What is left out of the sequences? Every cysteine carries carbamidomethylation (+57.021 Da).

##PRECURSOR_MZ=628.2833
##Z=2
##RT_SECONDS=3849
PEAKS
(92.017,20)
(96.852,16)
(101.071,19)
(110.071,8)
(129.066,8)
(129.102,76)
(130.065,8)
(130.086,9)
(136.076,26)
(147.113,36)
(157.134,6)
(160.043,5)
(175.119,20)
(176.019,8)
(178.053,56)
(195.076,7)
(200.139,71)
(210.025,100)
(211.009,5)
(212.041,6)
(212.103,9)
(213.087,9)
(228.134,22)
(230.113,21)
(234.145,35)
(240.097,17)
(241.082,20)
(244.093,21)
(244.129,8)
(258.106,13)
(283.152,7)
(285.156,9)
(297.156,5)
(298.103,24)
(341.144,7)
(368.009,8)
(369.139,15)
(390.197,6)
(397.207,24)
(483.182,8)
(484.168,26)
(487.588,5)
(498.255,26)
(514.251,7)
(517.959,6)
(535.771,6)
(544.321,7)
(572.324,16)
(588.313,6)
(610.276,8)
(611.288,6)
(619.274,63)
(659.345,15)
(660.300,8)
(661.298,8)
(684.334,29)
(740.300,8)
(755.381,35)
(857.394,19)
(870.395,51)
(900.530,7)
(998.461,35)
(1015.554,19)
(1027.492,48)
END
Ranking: {"QEGADAWTYSK": 0.99}
Elemental formula: C55H78N14O20; Calculated mass: 1254.5517 Da; Precursor error: +0.3 ppm; Intensity explained: 48%; Backbone bonds with an ion: 7 of 10; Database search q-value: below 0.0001; Protein match: Uncharacterized protein PA1579 (PA1579, Q9I3D8); Location: 88-98; Residues whose order the peaks leave open: Q1-E2, G3-A4, D5-A6
Annotation:
147.113	y1
234.145	y2
397.207	y3
498.255	y4
684.334	y5
870.395	y7
998.461	y9
258.106	b2
129.102	y1-H2O
130.086	y1-NH3
240.097	b2-H2O
241.082	b2-NH3
298.103	b3-NH3
369.139	b4-NH3
483.182	b5-H2O
484.168	b5-NH3
740.300	b7-H2O
101.071	a1
230.113	a2
619.274	p-H2O^2
129.066	int(GA)
244.093	int(GAD)
136.076	Imm-Y
Probably co-isolated: IKDKIDAGIQR (2+), giving y1 175.119, y5 544.321, y6 659.345, y8 900.530, y9 1015.554

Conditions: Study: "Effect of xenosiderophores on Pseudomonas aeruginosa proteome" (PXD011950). Sample: Pseudomonas aeruginosa PAO1. Recorded for this sample: strain: PAO1; material: cell lysate; medium: iron-starvation medium. Proteins were proteolysed with trypsin. The instrument in this experiment was Q Exactive.